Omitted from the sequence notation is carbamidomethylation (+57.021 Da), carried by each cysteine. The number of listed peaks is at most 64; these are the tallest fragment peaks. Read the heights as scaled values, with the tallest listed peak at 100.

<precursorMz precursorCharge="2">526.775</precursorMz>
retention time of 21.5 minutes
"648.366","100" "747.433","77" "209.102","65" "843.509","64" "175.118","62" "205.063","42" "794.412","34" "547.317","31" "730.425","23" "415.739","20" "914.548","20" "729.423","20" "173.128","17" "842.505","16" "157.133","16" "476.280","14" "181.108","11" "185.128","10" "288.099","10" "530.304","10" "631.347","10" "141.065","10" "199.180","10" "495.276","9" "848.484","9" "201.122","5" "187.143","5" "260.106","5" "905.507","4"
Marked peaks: 175.118 (y1 +R), 476.280 (y4 +TSL), 547.317 (y5 +A), 648.366 (y6 +T), 747.433 (y7 +V), 848.484 (y8 +T), 905.507 (y9 +G), 205.063 (b2 +M[+15.9949]G), 729.423 (y7-H2O), 415.739 (y8-H2O++), 141.065 (b2-CH4SO), 288.099 (b3-H2O), 173.128 (internal TV-CO), 201.122 (internal TV)
Hits:
1. M[+15.9949]GTVTATSLR | almost certain
Explained intensity: 58%
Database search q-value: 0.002
Residues whose order the peaks leave open: T7-L9

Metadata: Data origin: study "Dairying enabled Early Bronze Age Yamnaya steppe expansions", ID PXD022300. The sample: organism: Homo sapiens; material: dental calculus (ancient). Cleaved with trypsin. Analysis was carried out on Q Exactive HF.